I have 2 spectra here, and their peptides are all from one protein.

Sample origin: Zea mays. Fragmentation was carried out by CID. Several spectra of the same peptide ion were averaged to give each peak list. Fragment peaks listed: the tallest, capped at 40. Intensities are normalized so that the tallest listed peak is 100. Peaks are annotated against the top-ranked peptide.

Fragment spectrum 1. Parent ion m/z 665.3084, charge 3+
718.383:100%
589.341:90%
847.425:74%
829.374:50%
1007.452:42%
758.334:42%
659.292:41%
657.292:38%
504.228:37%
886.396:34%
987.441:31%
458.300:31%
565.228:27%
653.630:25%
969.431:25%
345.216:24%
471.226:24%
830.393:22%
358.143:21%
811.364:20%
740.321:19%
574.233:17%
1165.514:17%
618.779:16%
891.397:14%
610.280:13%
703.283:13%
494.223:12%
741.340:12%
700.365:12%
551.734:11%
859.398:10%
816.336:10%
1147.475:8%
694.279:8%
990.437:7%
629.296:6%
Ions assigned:
345.216	y2 +K[Acetyl]R
458.300	y3 +I
589.341	y4 +M
718.383	y5 +E
847.425	y6 +E
1007.452	y7 +C[Carbamidomethyl]
504.228	y7 2+
1165.514	y9 +GT
618.779	y10 2+ +A
358.143	b3 +GHY
471.226	b4 +L
657.292	b6 +N[Deamidated]A
758.334	b7 +T
829.374	b8 +A
886.396	b9 +G
987.441	b10 +T
494.223	b10 2+
1147.475	b11 +C[Carbamidomethyl]
574.233	b11 2+
703.283	b13 2+ +EE
700.365	y5-H2O
830.393	y6-NH3
990.437	y7-NH3
610.280	y10-NH3 2+
891.397	y15-H2O 2+
740.321	b7-H2O
811.364	b8-H2O
969.431	b10-H2O
565.228	b11-H2O 2+
694.279	b13-H2O 2+
816.336	b15-H2O 2+
629.296	a6
659.292	precursor-H2O 3+
Rank 1: GHYLN[Deamidated]ATAGTC[Carbamidomethyl]EEMIK[Acetyl]R - firm, 99%

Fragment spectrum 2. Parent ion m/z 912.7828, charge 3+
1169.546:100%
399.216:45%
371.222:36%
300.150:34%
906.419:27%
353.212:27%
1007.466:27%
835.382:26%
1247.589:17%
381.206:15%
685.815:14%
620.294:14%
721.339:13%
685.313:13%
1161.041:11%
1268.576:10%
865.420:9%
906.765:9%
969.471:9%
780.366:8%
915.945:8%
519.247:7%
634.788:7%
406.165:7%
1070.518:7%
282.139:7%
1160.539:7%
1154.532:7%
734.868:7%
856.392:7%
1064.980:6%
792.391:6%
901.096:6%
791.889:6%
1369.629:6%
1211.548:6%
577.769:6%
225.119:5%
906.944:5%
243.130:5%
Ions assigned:
406.165	y3 +SHY
519.247	y4 +L
620.294	y5 +T
721.339	y6 +T
835.382	y7 +N
906.419	y8 +A
1007.466	y9 +T
1154.532	y10 +F
577.769	y10 2+
1211.548	y11 +G
1268.576	y12 +G
634.788	y12 2+
1369.629	y13 +T
685.313	y13 2+
1169.546	y21 2+
1247.589	y23 2+ +GV
243.130	b2 +EL
300.150	b3 +G
399.216	b4 +V
734.868	b13 2+
791.889	b15 2+ +GG
865.420	b16 2+ +F
915.945	b17 2+ +T
1160.539	y21-H2O 2+
1161.041	y21-NH3 2+
225.119	b2-H2O
282.139	b3-H2O
381.206	b4-H2O
906.944	b17-H2O 2+
371.222	a4
906.765	precursor-H2O 3+
685.815	y13 2+ isotope
792.391	b15 2+ isotope
Rank 1: ELGVPIVMHDYLTGGFTANTTLSHY - firm, 99%

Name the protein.
Ribulose bisphosphate carboxylase large chain (rbcL, P00874).

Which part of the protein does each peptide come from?
GHYLNATAGTCEEMIKR (237-253), ELGVPIVMHDYLTGGFTANTTLSHY (259-283).

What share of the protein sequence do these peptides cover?
42 of 476 residues covered (9%).